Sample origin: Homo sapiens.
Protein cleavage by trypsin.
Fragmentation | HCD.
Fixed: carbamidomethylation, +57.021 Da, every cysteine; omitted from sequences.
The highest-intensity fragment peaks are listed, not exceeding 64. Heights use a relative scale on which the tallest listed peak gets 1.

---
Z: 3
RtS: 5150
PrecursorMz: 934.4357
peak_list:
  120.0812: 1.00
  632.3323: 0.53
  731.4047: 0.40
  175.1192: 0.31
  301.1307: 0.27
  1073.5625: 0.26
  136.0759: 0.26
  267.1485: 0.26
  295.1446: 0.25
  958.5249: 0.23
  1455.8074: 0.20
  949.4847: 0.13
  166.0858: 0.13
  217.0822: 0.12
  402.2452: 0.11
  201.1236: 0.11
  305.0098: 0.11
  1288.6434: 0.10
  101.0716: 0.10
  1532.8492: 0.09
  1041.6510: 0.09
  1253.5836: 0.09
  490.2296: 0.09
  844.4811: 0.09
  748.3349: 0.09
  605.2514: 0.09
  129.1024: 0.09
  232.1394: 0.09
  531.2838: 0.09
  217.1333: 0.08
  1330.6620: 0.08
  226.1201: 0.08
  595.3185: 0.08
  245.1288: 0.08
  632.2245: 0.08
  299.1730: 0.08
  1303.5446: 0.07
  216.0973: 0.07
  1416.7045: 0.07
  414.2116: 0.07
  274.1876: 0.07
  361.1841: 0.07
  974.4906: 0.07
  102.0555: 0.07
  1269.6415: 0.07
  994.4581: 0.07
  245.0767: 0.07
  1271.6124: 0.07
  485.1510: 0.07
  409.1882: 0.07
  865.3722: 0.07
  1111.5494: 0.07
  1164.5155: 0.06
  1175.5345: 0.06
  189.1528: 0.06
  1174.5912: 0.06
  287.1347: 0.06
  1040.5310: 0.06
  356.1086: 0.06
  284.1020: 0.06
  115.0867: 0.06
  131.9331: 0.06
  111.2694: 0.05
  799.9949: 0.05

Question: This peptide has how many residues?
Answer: Its length is 24 residues.

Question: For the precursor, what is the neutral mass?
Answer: Taking the proton mass 1.00728 off the m/z and then multiplying by 3 gives 2800.285 Da.

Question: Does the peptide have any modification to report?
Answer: Nope.

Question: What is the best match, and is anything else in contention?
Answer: FFNPFSNNMASQQNTDNLVTEQVR (prob. 99%)

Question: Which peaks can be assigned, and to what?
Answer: 101.0716 = Imm-Q, 102.0555 = Imm-E, 120.0812 = Imm-F, 175.1192 = y1, 201.1236 = internal-VT, 216.0973 = internal-SQ, 217.0822 = internal-TD, 217.1333 = internal-PF-CO, 245.1288 = internal-PF, 267.1485 = a2, 274.1876 = y2, 287.1347 = internal-ASQ, 295.1446 = b2, 402.2452 = y3, 409.1882 = b3, 531.2838 = y4, 632.3323 = y5, 731.4047 = y6, 844.4811 = y7, 958.5249 = y8, 1073.5625 = y9, 1174.5912 = y10, 1271.6124 = y11-NH3, 1288.6434 = y11, 1416.7045 = y12

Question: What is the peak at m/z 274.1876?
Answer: m/z 274.1876: y2, the last 2 residues (VR), charge 1+.

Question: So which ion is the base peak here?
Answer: mz=120.0812; ion=Imm-F; description=the immonium ion of phenylalanine

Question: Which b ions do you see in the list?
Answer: b2 and b3.

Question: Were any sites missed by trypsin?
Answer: No.